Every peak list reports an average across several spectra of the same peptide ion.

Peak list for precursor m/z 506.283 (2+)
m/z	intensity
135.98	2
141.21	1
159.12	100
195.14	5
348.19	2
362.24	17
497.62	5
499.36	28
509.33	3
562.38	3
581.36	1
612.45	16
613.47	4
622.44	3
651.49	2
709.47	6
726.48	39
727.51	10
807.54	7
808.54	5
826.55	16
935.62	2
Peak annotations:
| m/z | ion |
|---|---|
| 159.12 | a2 |
| 362.24 | y4 |
| 497.62 | prec-H2O++ |
| 499.36 | y5 |
| 612.45 | y6 |
| 613.47 | y6 isotope |
| 622.44 | a6 |
| 709.47 | y7-NH3 |
| 726.48 | y7 |
| 727.51 | y7 isotope |
| 807.54 | y8-H2O |
Leading candidate: SVVNLHGSAK (fairly confident, 90%)
PTMs: none
Monoisotopic mass: 1010.5509 Da
Matched intensity: 85%
Bond coverage: 4 of 9
Residues the ladder does not order: S1-V3, G7-K10

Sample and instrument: Derived from Zea mays. How were the ions fragmented? By HCD. The fragment scans are low resolution (about ±0.5 m/z).